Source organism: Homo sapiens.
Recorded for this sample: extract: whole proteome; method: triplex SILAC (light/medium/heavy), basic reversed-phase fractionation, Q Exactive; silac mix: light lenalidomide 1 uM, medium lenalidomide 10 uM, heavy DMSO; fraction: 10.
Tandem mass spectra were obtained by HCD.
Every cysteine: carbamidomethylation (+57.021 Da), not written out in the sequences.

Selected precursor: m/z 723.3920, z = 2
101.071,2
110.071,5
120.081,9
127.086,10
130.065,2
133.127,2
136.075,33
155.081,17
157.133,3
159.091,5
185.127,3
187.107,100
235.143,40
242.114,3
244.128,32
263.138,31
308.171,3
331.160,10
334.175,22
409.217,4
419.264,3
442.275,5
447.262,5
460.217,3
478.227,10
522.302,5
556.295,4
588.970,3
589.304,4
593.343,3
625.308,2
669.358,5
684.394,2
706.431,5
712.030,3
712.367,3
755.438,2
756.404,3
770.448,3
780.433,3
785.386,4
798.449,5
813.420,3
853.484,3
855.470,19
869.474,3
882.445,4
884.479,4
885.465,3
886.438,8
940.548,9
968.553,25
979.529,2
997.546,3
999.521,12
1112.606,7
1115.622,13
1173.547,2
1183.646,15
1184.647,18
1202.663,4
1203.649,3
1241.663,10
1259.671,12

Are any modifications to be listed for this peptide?
No.

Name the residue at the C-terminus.
Alanine (A).

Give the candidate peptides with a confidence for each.
VYAILTHGIFSGPA
Probability correct: 0.99

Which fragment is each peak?
y2 (187.107), a2 (235.143), Y immonium (136.075), y3 (244.128), b2 (263.138), b9 (968.553), b3 (334.175), b8 (855.470), b11-H2O (1184.647), internal GP (155.081), y12 (1183.646), b10 (1115.622), y10 (999.521), b12 (1259.671), internal GP-CO (127.086), b12-H2O (1241.663), y4 (331.160), y5 (478.227), F immonium (120.081), y9 (886.438), y11 (1112.606), b7 (798.449), b4 (447.262), H immonium (110.071), b11 (1202.663), y8 (785.386), internal LTHG (409.217), b7-H2O (780.433), internal SGP (242.114), internal AI (185.127), internal HGI (308.171), y5-H2O (460.217), a4 (419.264), internal AI-CO (157.133), a7 (770.448)